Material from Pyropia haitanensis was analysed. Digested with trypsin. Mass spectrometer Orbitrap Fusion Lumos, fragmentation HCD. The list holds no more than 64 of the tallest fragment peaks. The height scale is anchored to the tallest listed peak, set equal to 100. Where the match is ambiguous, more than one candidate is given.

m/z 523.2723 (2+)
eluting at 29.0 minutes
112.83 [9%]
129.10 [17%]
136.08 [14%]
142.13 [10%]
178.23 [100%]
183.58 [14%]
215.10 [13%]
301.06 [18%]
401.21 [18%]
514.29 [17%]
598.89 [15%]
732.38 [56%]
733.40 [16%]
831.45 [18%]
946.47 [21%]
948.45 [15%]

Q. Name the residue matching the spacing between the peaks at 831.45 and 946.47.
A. The distance between the peaks is 115.02, which fits the residue mass of aspartate (D), 115.03.

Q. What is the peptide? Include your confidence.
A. VDVSMLPER
Confidence in the match: 99%

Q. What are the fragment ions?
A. y4 (514.29), y6 (732.38), y7 (831.45), y8 (946.47), b2 (215.10), b4 (401.21)

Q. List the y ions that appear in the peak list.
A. y4, y6, y7 and y8.

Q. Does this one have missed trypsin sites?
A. Missed cleavages: none.

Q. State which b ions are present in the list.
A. b2 and b4.